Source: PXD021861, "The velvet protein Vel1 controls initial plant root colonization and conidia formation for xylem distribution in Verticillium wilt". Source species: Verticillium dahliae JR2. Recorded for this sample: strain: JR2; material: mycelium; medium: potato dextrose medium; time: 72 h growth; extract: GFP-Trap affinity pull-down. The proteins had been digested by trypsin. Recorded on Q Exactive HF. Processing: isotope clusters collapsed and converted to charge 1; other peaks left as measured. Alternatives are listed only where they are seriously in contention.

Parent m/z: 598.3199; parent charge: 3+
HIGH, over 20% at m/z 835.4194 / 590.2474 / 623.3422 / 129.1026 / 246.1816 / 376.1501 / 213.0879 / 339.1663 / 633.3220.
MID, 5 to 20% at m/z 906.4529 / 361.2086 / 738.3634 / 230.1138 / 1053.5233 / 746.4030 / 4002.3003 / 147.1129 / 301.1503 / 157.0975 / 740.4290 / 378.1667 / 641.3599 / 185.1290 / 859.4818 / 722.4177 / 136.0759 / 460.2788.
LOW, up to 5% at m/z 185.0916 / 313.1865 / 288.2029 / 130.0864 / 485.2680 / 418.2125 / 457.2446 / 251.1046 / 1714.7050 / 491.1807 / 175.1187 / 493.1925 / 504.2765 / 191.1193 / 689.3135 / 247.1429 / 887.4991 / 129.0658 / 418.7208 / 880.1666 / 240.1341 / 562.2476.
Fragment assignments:
a2+	129.1026
y1-NH3+	130.0864
imm(Y)	136.0759
y1+	147.1129
b2+	157.0975
PD-CO internal	185.0916
AL internal	185.1290
PD internal	213.0879
TQ internal	230.1138
b3-H2O+	240.1341
y2+	246.1816
VF internal	247.1429
TQA internal	301.1503
QAL internal	313.1865
y3+	361.2086
PDY internal	376.1501
DYV internal	378.1667
y7++	418.2125
b5+	457.2446
y4+	460.2788
DYVD internal	493.1925
PDYVD internal	590.2474
y5+	623.3422
b7+	641.3599
PDYVDV internal	689.3135
b8-H2O+	722.4177
y6+	738.3634
b8+	740.4290
y7+	835.4194
b9+	887.4991
y8+	906.4529
y9+	1053.5233
Rank 1: GVTQALAVFAPDYVDVK (confidence 0.99)
Mods: none
Formula: C83H129N19O25
Bond coverage: 12 of 16
Protein match: Mitochondrial acidic protein MAM33 (BJF96_g5772, A0A2J8C1J4)
Taxon: Verticillium dahliae
Neutral mass: 1791.938 Da
Stretches of unproven order: G1-V2, T3-A5, L6-A7